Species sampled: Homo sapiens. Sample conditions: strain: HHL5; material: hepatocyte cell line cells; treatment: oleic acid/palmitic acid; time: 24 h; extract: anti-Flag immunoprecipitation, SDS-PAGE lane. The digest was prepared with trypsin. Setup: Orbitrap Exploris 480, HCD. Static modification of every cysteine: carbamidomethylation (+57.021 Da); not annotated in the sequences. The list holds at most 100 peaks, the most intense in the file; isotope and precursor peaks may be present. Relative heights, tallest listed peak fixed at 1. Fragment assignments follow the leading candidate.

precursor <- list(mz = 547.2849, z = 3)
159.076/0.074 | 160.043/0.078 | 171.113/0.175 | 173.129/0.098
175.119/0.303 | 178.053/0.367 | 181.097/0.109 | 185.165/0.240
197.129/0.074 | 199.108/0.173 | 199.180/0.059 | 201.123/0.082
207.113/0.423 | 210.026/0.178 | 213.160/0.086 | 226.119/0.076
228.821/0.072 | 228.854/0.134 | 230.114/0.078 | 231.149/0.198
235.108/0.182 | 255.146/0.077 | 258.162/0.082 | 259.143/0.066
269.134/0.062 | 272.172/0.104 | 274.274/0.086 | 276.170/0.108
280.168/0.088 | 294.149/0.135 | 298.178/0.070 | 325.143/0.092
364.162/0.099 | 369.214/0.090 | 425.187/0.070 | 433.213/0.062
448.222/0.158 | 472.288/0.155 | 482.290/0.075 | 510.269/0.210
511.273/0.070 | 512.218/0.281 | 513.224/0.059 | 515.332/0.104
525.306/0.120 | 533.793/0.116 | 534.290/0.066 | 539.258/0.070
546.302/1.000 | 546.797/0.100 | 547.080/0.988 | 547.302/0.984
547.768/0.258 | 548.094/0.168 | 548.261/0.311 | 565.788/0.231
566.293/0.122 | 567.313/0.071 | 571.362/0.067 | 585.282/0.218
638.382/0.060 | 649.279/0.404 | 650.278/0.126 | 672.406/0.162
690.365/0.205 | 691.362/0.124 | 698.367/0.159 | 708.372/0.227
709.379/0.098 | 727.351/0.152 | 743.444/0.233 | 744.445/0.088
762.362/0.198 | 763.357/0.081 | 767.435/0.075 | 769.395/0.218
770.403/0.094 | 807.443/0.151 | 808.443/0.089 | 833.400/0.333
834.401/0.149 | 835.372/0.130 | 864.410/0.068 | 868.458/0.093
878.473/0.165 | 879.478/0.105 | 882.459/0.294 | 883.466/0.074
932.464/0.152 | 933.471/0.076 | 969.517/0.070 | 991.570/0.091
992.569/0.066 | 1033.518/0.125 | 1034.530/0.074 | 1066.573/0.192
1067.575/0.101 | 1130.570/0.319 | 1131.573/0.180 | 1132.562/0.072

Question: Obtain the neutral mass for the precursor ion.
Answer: From (m/z − 1.00728) × 3 we get 1638.833 Da.

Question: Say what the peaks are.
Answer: 294.15: y2 +M[+15.9949]K; 425.19: y3 +M; 512.22: y4 +S; 649.28: y5 +H; 325.14: y5²⁺; 762.36: y6 +L; 833.40: y7 +A; 932.46: y8 +V; 1033.52: y9 +T; 1130.57: y10 +P; 565.79: y10²⁺; 276.17: b2 +KF; 510.27: b4 +SF; 708.37: b6 +PT; 807.44: b7 +V; 878.47: b8 +A; 991.57: b9 +L; 448.22: y4-CH4SO; 585.28: y5-CH4SO; 698.37: y6-CH4SO; 969.52: y9-CH4SO; 1066.57: y10-CH4SO; 258.16: b2-H2O; 259.14: b2-NH3; 690.37: b6-H2O; 280.17: internal PTV-H2O; 298.18: internal PTV; 369.21: internal PTVA; 511.27: b4 isotope; 513.22: y4 isotope; 566.29: y10²⁺ isotope; 650.28: y5 isotope; 709.38: b6 isotope; 808.44: b7 isotope; 834.40: y7 isotope; 879.48: b8 isotope; 933.47: y8 isotope; 992.57: b9 isotope; 1034.53: y9 isotope; 1067.58: y10-CH4SO isotope; 1131.57: y10 isotope

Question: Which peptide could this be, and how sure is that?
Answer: KFSFPTVALHSMM[+15.9949]K
Chance of being right: 90%
Not ruled out: KFSFPTVALHSM[+15.9949]MK, 10%
Positional isomers that this scan does not fully resolve.

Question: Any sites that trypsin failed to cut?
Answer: 1 found, after K1.